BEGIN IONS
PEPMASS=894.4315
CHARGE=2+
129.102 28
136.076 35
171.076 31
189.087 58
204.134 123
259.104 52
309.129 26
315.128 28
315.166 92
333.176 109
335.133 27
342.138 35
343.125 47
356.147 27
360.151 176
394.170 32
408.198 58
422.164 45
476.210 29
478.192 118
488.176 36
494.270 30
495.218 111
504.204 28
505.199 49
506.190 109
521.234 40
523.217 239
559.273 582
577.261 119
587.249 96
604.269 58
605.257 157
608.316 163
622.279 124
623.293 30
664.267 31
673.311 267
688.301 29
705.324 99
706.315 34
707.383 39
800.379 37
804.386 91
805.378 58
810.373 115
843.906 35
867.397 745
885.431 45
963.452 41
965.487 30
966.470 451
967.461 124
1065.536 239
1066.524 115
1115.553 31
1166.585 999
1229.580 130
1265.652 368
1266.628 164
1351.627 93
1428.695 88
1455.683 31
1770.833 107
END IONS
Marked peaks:
mz,ion
204.134,y2
333.176,y3
559.273,y5
673.311,y6
810.373,y7
867.397,y8
966.470,y9
1065.536,y10
1166.585,y11
1265.652,y12
1428.695,y13
800.379,y15(2+)
843.906,y16(2+)
189.087,b2
360.151,b4
523.217,b5
622.279,b6
1115.553,b11
1229.580,b12
1455.683,b14
129.102,y1-18
315.166,y3-18
171.076,b2-18
342.138,b4-18
343.125,b4-17
505.199,b5-18
506.190,b5-17
604.269,b6-18
605.257,b6-17
705.324,b7-18
706.315,b7-17
804.386,b8-18
805.378,b8-17
495.218,a5
885.431,parent-18(2+)
259.104,internal-SGN
309.129,internal-GHN
335.133,internal-GNY
356.147,internal-PEE
408.198,internal-VGHN
422.164,internal-SGNY
136.076,immonium Y
Candidate sequences:
1) TSGNYVTVVGHNPEEGK (confident, 99%)
Formula: C76H118N22O28; Theoretical neutral mass: 1786.8486 Da; Explained intensity: 80%; From protein: 60S ribosomal protein L2 (SMACR_08848, A0A8S8ZX45); Position in protein: 129-145; Precursor neutral mass: 1786.848 Da

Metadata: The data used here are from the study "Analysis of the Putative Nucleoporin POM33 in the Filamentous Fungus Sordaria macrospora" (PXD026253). The sample was obtained from Sordaria macrospora. The study asks which proteins interact with the putative nucleoporin POM33 in Sordaria macrospora, and whether it anchors the STRIPAK complex. TagRFP-T pulldowns from a POM33-TagRFP-T complemented deletion strain were compared with a free TagRFP-T control strain, with three biological replicates in two independent experiments, followed by label-free quantification. Proteolysis was carried out with trypsin. Acquisition instrument: Q Exactive HF. The software merged each recognised isotope cluster into one peak at charge 1.